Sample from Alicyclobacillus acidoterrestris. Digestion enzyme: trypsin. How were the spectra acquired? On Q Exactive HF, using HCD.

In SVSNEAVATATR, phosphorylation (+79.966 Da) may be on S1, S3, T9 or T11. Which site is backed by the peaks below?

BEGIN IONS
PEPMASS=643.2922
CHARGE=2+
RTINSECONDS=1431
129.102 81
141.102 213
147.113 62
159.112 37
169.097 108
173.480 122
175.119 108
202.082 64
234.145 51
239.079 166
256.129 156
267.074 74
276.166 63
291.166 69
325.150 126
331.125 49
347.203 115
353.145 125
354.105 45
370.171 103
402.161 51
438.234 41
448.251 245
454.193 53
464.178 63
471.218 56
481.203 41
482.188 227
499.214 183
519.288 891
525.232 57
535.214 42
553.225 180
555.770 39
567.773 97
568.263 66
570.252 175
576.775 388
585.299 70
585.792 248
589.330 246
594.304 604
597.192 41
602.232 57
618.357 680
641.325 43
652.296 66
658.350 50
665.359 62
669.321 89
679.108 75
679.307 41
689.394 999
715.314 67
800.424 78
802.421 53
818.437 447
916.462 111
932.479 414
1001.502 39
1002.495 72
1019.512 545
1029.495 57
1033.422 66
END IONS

Checked against b2 at 267.074 and y10 at 1019.512: S1 fits, no fit for S3. A modification at S1 accounts for y5 at 519.288, y6 at 618.357 and y7 at 689.394, whereas one at T9 does not. y5 at 519.288, y6 at 618.357 and y7 at 689.394 can be explained by S1 but not by T11. The site is S1: S(+79.97)VSNEAVATATR.

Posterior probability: 0.99
Annotated peaks: 175.119 [y1], 276.166 [y2], 347.203 [y3], 448.251 [y4], 519.288 [y5], 618.357 [y6], 689.394 [y7], 818.437 [y8], 932.479 [y9], 1019.512 [y10], 267.074 [b2], 354.105 [b3], 597.192 [b5], 800.424 [y8-H2O], 1001.502 [y10-H2O], 169.097 [b2-H3PO4], 256.129 [b3-H3PO4], 370.171 [b4-H3PO4], 499.214 [b5-H3PO4], 570.252 [b6-H3PO4], 669.321 [b7-H3PO4], 239.079 [a2], 594.304 [prec-H3PO4++], 202.082 [internal-SN], 331.125 [internal-SNE], 402.161 [internal-SNEA]